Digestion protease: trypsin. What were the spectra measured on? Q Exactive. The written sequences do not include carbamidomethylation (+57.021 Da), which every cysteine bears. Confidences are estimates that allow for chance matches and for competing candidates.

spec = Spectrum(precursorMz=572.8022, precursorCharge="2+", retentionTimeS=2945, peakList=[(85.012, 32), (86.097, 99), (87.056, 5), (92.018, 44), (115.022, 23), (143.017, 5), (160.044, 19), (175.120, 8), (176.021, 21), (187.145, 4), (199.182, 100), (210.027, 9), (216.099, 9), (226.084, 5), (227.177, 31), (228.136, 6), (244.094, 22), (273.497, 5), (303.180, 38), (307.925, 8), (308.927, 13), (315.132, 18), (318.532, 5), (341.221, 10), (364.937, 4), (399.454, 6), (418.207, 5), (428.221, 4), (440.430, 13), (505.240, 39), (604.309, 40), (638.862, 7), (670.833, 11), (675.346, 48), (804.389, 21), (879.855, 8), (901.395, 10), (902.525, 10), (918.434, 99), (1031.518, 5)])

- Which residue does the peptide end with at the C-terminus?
  Arginine, R.

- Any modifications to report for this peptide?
  The answer is no.

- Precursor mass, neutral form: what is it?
  That works out to 1143.590 Da: (m/z − 1.00728) × 2.

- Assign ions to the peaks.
  175.120: y1 +R
303.180: y3 +GA
418.207: y4 +D
505.240: y5 +S
604.309: y6 +V
675.346: y7 +A
804.389: y8 +E
918.434: y9 +N
1031.518: y10 +I
227.177: b2 +LI
341.221: b3 +N
199.182: a2
216.099: internal-NE-CO
226.084: internal-NE-H2O
228.136: internal-IN
244.094: internal-NE
315.132: internal-NEA
86.097: imm(L/I)
87.056: imm(N)

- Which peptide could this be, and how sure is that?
  LINEAVSDGAR (confidence 99%)

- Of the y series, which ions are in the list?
  y1, y3, y4, y5, y6, y7, y8, y9 and y10.

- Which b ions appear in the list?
  b2 and b3.

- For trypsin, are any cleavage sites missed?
  Zero missed sites.